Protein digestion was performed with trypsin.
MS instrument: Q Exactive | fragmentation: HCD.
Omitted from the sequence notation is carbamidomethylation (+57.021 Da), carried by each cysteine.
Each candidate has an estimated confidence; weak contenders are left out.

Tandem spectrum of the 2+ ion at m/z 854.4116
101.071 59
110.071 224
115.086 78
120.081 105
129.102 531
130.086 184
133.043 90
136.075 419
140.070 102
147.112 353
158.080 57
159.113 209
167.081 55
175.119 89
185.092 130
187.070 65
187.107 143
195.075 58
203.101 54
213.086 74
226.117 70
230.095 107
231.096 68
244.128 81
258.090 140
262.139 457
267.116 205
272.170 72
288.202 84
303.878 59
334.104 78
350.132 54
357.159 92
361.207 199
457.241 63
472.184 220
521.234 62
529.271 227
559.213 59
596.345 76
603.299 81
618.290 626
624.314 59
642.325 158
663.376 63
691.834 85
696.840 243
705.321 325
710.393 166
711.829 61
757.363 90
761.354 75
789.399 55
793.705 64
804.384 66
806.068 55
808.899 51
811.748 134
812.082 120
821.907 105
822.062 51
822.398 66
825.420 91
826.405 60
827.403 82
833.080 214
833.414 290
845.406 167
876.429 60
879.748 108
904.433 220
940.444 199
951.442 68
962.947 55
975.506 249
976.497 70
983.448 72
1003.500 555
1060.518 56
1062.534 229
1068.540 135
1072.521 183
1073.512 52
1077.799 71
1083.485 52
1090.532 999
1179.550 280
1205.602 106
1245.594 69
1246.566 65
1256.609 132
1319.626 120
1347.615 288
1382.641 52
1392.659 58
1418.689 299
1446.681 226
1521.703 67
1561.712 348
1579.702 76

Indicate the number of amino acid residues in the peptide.
15 amino acid residues.

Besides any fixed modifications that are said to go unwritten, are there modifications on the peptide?
Nope.

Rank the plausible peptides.
SVEGRPMFVSPCVDK - near certain

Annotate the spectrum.
immonium F (120.081) | y1-H2O (129.102) | y1-NH3 (130.086) | immonium C(cam) (133.043) | y1 (147.112) | a2 (159.113) | SP-H2O internal (167.081) | SP internal (185.092) | EG internal (187.070) | b2 (187.107) | PC-CO internal (230.095) | y2-H2O (244.128) | PC internal (258.090) | y2 (262.139) | PCV internal (357.159) | y3 (361.207) | PCVD internal (472.184) | y4 (521.234) | b5 (529.271) | y5 (618.290) | y12 2+ (696.840) | y6 (705.321) | b7 (757.363) | y13 2+ (761.354) | y7 (804.384) | prec-H2O 2+ (845.406) | b8 (904.433) | a9 (975.506) | b9 (1003.500) | a10 (1062.534) | b10-H2O (1072.521) | b10-NH3 (1073.512) | b10 (1090.532) | y10 (1179.550) | a12 (1319.626) | b12 (1347.615) | a13 (1418.689) | b13 (1446.681) | y13 (1521.703) | b14 (1561.712)

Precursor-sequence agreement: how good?
Calculated m/z: 854.4133; error: -2.0 ppm.